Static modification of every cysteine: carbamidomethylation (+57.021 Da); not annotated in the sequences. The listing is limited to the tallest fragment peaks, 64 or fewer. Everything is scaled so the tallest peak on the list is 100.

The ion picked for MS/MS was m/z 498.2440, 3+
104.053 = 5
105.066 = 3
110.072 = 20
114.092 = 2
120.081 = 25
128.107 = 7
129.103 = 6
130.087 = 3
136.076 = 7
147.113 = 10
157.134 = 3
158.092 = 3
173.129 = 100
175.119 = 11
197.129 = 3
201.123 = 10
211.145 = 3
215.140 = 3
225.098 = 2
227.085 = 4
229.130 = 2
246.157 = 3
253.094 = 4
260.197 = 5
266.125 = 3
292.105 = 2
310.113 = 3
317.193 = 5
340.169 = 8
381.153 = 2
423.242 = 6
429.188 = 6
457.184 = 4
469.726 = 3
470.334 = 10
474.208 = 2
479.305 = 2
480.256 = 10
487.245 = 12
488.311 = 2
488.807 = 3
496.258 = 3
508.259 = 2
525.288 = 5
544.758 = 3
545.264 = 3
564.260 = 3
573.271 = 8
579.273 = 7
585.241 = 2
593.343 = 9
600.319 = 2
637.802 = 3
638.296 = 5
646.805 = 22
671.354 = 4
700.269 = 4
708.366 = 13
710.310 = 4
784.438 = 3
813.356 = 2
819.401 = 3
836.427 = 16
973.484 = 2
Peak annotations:
175.119,y1
246.157,y2
317.193,y3
480.256,y4
593.343,y5
708.366,y6
836.427,y7
973.484,y8
487.245,y8++
544.758,y9++
573.271,y10++
646.805,y11++
201.123,b2
158.092,y1-NH3
229.130,y2-NH3
819.401,y7-NH3
564.260,y10-H2O++
637.802,y11-H2O++
638.296,y11-NH3++
173.129,a2
225.098,int(DH-CO)
253.094,int(DH)
266.125,int(HQ)
310.113,int(GDH)
381.153,int(DHQ)
457.184,int(FGDH)
110.072,imm H
120.081,imm F
136.076,imm Y
545.264,y9++ iso1
Sequences that fit:
1. SIFGDHQDIYAAR, probability 99%
Chemical formula: C66H97N19O21; Error: -0.3 ppm; Backbone bonds with an ion: 11 of 12

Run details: The peptides result from digestion with trypsin. The spectra come from Q Exactive HF, and fragmentation was by HCD.